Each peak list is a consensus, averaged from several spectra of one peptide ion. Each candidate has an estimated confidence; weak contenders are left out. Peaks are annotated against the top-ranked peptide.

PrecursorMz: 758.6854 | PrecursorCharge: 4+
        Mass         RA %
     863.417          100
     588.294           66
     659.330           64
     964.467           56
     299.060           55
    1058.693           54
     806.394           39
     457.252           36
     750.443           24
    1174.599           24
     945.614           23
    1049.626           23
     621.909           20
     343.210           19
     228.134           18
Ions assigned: y3 +PAR 343.210, y4 +N 457.252, y5 +M 588.294, y6 +A 659.330, y7 +F 806.394, y8 +G 863.417, y9 +T 964.467, y11 +PL 1174.599, b10 945.614, b11 +L 1058.693
Sequence: GPLAPLLIGLLIAVIGASMGPLTGFAMNPAR
Confidence in the match: 90%
Other contenders: none
Modified residues: none; Theoretical neutral mass: 3030.7126 Da; Intensity explained: 78%; Cleavages seen: 10 of 30; Order not fixed by the main ion series: G1-L10, I12-G20, P21-L22, P29-R31

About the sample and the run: The biological source of the sample is Escherichia coli. How were the ions fragmented? By HCD.